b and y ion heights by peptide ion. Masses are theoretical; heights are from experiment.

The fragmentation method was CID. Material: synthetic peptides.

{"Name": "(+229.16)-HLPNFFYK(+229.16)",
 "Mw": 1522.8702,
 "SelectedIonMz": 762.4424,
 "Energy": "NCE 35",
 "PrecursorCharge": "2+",
 "data": {"367.229": [30, "b1"], "376.276": [9, "y1"], "480.313": [33, "b2"], "539.339": [7, "y2"], "574.808": [6, "b7++"], "579.331": [1, "y7++"], "686.407": [9, "y3"], "691.409": [4, "b4"], "833.476": [4, "y4"], "838.477": [7, "b5"], "947.519": [2, "y5"], "985.546": [3, "b6"], "1044.572": [100, "y6"], "1148.609": [5, "b7"], "1157.656": [19, "y7"]}}

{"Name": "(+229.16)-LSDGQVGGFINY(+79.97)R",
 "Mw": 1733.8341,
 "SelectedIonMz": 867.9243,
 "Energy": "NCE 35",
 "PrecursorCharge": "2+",
 "data": {"343.254": [12, "b1"], "418.149": [4, "y2"], "430.286": [10, "b2"], "532.192": [8, "y3"], "545.313": [100, "b3"], "602.335": [5, "b4"], "645.276": [6, "y4"], "653.285": [1, "y11++"], "696.801": [2, "y12++"], "730.393": [19, "b5"], "792.344": [7, "y5"], "829.462": [32, "b6"], "849.365": [56, "y6"], "886.483": [10, "b7"], "906.387": [26, "y7"], "943.505": [4, "b8"], "1005.455": [14, "y8"], "1090.573": [12, "b9"], "1133.514": [1, "y9"], "1190.535": [99, "y10"], "1203.657": [12, "b10"], "1305.562": [6, "y11"], "1317.700": [4, "b11"], "1392.594": [13, "y12"], "1560.730": [6, "b12"]}}

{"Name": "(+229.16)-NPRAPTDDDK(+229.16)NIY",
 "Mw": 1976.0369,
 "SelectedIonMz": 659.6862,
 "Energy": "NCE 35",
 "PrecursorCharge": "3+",
 "data": {"295.165": [1, "y2"], "299.187": [7, "b3++"], "334.706": [3, "b4++"], "344.213": [10, "b1"], "433.756": [4, "b6++"], "441.266": [3, "b2"], "491.269": [100, "b7++"], "498.764": [2, "y6++"], "548.783": [66, "b8++"], "556.277": [6, "y7++"], "597.367": [5, "b3"], "606.801": [90, "y8++"], "765.457": [5, "b5"], "766.466": [41, "y4"], "768.896": [6, "y11++"], "784.925": [3, "b10++"], "817.423": [24, "y12++"], "841.947": [12, "b11++"], "866.505": [3, "b6"], "881.493": [27, "y5"], "898.489": [5, "b12++"], "981.531": [5, "b7"], "996.520": [46, "y6"], "1096.558": [2, "b8"], "1111.547": [2, "y7"], "1211.585": [3, "b9"], "1212.595": [2, "y8"], "1309.647": [2, "y9"], "1380.684": [2, "y10"]}}

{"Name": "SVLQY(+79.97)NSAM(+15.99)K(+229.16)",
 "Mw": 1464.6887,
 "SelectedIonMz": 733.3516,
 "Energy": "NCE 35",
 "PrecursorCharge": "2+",
 "data": {"300.192": [3, "b3"], "376.276": [43, "y1"], "428.250": [5, "b4"], "519.730": [2, "y6++"], "523.311": [27, "y2"], "583.759": [55, "y7++"], "594.348": [24, "y3"], "640.301": [100, "y8++"], "671.280": [32, "b5"], "681.380": [32, "y4"], "689.836": [9, "y9++"], "785.323": [12, "b6"], "795.423": [47, "y5"], "872.355": [6, "b7"], "943.392": [7, "b8"], "1038.453": [44, "y6"], "1090.427": [17, "b9"], "1166.511": [5, "y7"], "1279.595": [2, "y8"]}}

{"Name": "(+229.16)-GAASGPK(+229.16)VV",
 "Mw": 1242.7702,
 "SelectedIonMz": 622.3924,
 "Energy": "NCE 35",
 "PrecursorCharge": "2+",
 "data": {"287.192": [11, "b1"], "358.229": [19, "b2"], "429.266": [21, "b3"], "514.319": [55, "b7++"], "516.298": [20, "b4"], "563.853": [100, "b8++"], "573.319": [49, "b5"], "574.413": [10, "y3"], "670.372": [3, "b6"], "671.465": [16, "y4"], "728.487": [21, "y5"], "815.519": [25, "y6"], "886.556": [16, "y7"], "957.593": [6, "y8"]}}

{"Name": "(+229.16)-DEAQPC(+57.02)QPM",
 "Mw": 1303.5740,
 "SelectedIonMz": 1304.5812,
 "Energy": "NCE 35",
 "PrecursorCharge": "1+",
 "data": {"474.240": [12, "b2"], "545.277": [15, "b3"], "632.253": [6, "y5"], "673.335": [100, "b4"], "760.312": [1, "y6"], "770.388": [3, "b5"], "930.419": [16, "b6"], "1058.477": [100, "b7"], "1155.530": [3, "b8"]}}

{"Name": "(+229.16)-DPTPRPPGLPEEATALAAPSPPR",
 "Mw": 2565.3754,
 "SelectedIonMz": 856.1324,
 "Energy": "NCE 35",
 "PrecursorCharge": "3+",
 "data": {"345.197": [22, "b1"], "369.224": [2, "y3"], "398.729": [2, "b5++"], "543.298": [4, "b3"], "553.309": [7, "y5"], "580.835": [4, "b9++"], "624.346": [6, "y6"], "693.883": [11, "b11++"], "695.383": [9, "y7"], "703.867": [2, "y14++"], "758.404": [8, "b12++"], "793.922": [7, "b13++"], "796.451": [3, "b5"], "808.468": [6, "y8"], "837.446": [2, "y17++"], "844.446": [5, "b14++"], "879.505": [9, "y9"], "885.973": [6, "y18++"], "936.507": [9, "b16++"], "972.025": [10, "b17++"], "980.552": [4, "y10"], "1007.544": [10, "b18++"], "1012.550": [4, "y20++"], "1051.589": [4, "y11"], "1063.074": [1, "y21++"], "1099.586": [4, "b20++"], "1111.600": [100, "y22++"], "1160.662": [6, "b9"], "1180.632": [5, "y12"], "1196.639": [4, "b22++"], "1309.675": [1, "y13"], "1406.727": [4, "y14"], "1770.938": [1, "y18"]}}

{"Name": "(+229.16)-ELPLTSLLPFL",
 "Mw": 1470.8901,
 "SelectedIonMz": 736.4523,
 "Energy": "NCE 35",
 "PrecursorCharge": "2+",
 "data": {"279.170": [5, "y2"], "376.223": [46, "y3"], "472.297": [2, "b2"], "489.307": [8, "y4"], "569.350": [2, "b3"], "602.391": [7, "y5"], "689.423": [2, "y6"], "783.481": [3, "b5"], "870.513": [2, "b6"], "983.597": [8, "b7"], "1000.608": [1, "y9"], "1096.682": [100, "b8"]}}

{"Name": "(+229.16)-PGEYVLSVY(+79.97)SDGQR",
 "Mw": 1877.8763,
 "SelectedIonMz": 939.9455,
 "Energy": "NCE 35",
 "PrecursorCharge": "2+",
 "data": {"303.178": [2, "y2"], "360.199": [85, "y3"], "384.244": [9, "b2"], "475.226": [8, "y4"], "513.287": [48, "b3"], "562.258": [9, "y5"], "602.274": [8, "y10++"], "676.350": [50, "b4"], "683.806": [3, "y11++"], "748.327": [13, "y12++"], "775.419": [80, "b5"], "776.838": [30, "y13++"], "805.288": [35, "y6"], "888.503": [100, "b6"], "904.356": [46, "y7"], "975.535": [23, "b7"], "991.388": [59, "y8"], "1074.603": [20, "b8"], "1104.472": [51, "y9"], "1203.541": [29, "y10"], "1317.633": [15, "b9"], "1366.604": [29, "y11"], "1404.665": [9, "b10"], "1495.646": [2, "y12"], "1519.692": [77, "b11"], "1552.668": [7, "y13"], "1576.713": [5, "b12"], "1704.772": [19, "b13"]}}

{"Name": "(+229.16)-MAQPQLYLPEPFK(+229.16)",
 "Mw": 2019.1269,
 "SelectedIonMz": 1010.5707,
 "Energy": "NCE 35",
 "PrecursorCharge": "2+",
 "data": {"361.211": [10, "b1"], "376.276": [10, "y1"], "432.248": [15, "b2"], "523.344": [2, "y2"], "560.306": [52, "b3"], "561.823": [9, "y7++"], "620.397": [69, "y3"], "730.921": [1, "y10++"], "749.440": [3, "y4"], "785.418": [16, "b5"], "846.492": [100, "y5"], "898.502": [25, "b6"], "959.576": [29, "y6"], "1061.565": [41, "b7"], "1122.640": [22, "y7"], "1174.649": [63, "b8"], "1235.724": [8, "y8"], "1271.702": [1, "b9"], "1363.782": [2, "y9"], "1400.745": [24, "b10"], "1460.835": [45, "y10"], "1588.894": [2, "y11"], "1644.866": [3, "b12"], "1659.931": [3, "y12"]}}

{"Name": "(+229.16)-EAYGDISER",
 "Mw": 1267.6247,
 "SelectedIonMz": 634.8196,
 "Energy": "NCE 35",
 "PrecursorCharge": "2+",
 "data": {"304.162": [1, "y2"], "359.213": [10, "b1"], "391.194": [2, "y3"], "430.250": [7, "b2"], "504.278": [84, "y4"], "593.313": [7, "b3"], "619.305": [2, "y5"], "650.335": [3, "b4"], "676.326": [4, "y6"], "765.362": [100, "b5"], "839.389": [5, "y7"], "878.446": [10, "b6"], "910.427": [11, "y8"], "965.478": [6, "b7"], "1094.520": [10, "b8"]}}

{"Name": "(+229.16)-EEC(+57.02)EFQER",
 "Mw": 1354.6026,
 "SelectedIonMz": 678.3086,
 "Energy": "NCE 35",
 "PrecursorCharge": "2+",
 "data": {"304.162": [4, "y2"], "354.669": [2, "y5++"], "359.213": [23, "b1"], "432.220": [5, "y3"], "488.255": [32, "b2"], "579.289": [60, "y4"], "648.286": [38, "b3"], "708.331": [9, "y5"], "777.329": [100, "b4"], "868.362": [37, "y6"], "924.397": [36, "b5"], "997.404": [28, "y7"], "1052.456": [31, "b6"], "1181.498": [51, "b7"]}}